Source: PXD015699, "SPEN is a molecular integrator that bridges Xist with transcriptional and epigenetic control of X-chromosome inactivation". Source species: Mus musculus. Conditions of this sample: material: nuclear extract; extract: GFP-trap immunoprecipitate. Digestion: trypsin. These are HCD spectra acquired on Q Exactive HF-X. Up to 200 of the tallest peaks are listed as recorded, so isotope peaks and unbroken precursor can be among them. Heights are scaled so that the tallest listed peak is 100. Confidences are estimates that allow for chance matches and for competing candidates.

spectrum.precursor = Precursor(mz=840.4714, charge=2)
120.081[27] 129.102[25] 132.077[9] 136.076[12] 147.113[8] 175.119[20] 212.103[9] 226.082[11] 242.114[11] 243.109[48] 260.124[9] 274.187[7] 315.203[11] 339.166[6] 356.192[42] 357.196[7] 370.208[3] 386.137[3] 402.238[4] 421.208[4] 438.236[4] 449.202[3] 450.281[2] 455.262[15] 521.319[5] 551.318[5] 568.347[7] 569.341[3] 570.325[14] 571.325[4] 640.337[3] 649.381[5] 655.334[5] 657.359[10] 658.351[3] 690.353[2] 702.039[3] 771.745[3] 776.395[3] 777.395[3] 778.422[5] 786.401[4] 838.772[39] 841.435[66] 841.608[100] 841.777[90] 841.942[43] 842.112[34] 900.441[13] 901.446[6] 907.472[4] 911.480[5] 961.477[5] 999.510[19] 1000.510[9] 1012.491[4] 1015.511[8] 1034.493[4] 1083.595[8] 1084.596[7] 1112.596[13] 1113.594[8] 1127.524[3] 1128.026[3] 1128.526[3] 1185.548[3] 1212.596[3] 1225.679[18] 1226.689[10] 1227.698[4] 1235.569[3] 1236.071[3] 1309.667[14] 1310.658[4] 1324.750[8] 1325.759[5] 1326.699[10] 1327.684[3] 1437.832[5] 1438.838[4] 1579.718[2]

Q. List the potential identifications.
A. NQLVLIVNESPASPAK 99%

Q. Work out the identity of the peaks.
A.
129.102,y1-H2O
147.113,y1
226.082,b2-NH3
243.109,b2
315.203,y3
339.166,b3-NH3
356.192,b3
357.196,b3 M+1
402.238,y4
438.236,b4-NH3
455.262,b4
551.318,b5-NH3
568.347,b5
570.325,y6
571.325,y6 M+1
640.337,y7-NH3
657.359,y7
786.401,y8
900.441,y9
901.446,y9 M+1
999.510,y10
1000.510,y10 M+1
1112.596,y11
1113.594,y11 M+1
1225.679,y12
1226.689,y12 M+1
1227.698,y12 M+2
1324.750,y13
1325.759,y13 M+1
1437.832,y14
1438.838,y14 M+1